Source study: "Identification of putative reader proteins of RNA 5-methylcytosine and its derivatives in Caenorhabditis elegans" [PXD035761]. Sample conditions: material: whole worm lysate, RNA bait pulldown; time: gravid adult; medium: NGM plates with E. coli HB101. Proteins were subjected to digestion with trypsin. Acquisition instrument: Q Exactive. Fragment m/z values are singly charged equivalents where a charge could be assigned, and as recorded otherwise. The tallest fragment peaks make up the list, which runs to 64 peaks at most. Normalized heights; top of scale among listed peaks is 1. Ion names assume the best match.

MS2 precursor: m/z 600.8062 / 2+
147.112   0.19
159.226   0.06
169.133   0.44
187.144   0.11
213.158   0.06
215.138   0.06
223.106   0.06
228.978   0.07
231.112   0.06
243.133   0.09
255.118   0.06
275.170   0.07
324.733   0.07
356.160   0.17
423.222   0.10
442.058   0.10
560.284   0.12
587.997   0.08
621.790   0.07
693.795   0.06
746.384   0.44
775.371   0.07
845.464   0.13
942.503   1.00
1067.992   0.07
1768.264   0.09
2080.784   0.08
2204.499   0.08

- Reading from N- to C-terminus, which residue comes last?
  K (lysine).

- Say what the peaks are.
  147.11: y1
423.22: y3
560.28: y4
746.38: y6
845.46: y7
942.50: y8
356.16: b3
231.11: a2

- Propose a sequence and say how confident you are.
  [Gln->pyro-Glu]-QFPVSVHFEK 99%

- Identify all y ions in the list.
  y1, y3, y4, y6, y7 and y8.

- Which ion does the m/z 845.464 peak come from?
  Peak m/z 845.464 -> y7: the last 7 residues (VSVHFEK), charge 1+.

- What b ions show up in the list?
  b3.

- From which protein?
  Putative ATP-dependent RNA helicase rha-2 (rha-2, P34305), residues 419 to 428.